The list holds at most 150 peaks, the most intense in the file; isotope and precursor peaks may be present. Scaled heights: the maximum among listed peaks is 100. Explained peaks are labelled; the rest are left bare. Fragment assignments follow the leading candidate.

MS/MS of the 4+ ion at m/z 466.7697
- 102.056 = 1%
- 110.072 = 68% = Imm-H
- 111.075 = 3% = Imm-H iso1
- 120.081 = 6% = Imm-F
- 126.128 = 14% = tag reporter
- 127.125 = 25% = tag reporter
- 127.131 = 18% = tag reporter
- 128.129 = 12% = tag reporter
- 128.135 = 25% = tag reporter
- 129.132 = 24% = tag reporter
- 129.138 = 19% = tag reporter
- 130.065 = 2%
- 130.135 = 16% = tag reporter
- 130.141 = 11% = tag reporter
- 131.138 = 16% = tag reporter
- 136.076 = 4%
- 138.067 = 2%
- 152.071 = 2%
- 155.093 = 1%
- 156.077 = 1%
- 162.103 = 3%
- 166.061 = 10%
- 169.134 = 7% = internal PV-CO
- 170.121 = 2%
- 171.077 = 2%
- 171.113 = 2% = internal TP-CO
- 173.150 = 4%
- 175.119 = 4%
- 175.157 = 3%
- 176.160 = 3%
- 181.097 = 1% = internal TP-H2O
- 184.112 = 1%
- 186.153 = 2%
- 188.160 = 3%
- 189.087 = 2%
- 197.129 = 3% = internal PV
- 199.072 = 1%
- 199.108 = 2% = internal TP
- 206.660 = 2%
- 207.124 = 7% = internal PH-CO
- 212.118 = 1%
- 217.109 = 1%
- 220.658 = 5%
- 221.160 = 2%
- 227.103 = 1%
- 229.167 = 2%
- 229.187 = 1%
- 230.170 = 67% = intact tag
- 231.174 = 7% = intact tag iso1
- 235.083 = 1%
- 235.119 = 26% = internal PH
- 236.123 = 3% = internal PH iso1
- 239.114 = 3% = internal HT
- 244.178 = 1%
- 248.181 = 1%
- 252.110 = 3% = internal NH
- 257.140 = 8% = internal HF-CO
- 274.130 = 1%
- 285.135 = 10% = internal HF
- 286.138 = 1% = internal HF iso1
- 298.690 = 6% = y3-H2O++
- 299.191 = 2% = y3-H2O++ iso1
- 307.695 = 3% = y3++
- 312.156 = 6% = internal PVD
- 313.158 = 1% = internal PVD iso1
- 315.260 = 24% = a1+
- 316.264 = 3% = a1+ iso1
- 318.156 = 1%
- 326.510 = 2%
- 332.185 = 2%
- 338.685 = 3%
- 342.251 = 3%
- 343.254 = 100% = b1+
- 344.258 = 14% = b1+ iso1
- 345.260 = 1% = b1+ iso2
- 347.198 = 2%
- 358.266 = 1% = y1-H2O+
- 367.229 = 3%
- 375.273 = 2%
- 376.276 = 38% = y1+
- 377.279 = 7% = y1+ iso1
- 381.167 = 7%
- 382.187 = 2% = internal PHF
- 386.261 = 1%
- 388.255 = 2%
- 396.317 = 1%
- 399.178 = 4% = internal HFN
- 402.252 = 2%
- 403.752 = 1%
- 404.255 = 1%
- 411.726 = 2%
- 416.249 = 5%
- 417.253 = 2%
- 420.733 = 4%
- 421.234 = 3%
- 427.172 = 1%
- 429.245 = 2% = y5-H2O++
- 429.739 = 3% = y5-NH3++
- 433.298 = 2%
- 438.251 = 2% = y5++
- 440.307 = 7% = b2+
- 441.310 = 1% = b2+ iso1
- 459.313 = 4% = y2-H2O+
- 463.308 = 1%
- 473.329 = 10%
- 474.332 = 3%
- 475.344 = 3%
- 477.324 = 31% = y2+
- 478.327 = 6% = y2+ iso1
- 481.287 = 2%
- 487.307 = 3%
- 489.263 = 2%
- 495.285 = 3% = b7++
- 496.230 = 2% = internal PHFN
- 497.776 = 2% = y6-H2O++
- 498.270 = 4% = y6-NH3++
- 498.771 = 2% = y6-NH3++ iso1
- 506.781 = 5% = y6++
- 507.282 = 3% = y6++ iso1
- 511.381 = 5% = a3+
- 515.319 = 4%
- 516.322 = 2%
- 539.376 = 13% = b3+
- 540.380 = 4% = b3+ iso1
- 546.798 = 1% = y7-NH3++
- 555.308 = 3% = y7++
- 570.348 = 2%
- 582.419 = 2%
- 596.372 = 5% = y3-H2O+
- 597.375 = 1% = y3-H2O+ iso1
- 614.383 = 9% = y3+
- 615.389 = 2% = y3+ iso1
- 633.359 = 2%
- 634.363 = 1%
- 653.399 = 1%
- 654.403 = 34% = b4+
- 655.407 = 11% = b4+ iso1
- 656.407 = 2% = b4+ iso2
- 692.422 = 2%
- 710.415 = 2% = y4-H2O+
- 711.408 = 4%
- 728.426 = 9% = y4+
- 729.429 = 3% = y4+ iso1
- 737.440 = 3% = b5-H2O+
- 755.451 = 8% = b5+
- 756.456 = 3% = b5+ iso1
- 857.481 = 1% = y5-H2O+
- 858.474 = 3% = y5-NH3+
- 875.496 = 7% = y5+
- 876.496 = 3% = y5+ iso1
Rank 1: (tmt)-LPVDTPHFNHTK(tmt), probability 0.99
PTMs: a TMT 6/10/11-plex tag on the N-terminus and a TMT 6/10/11-plex tag on K12 | Mass error: +4.7 ppm | Bonds covered: 11 of 11 | Protein's organism: Mus musculus | Measured neutral mass: 1863.050 Da | Order taken from the database: none

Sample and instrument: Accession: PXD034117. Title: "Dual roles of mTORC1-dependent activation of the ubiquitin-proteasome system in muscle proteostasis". Sample origin: Mus musculus. Recorded for this sample: material: skeletal muscle. Proteolysis was carried out with trypsin. Instrument: Q Exactive HF.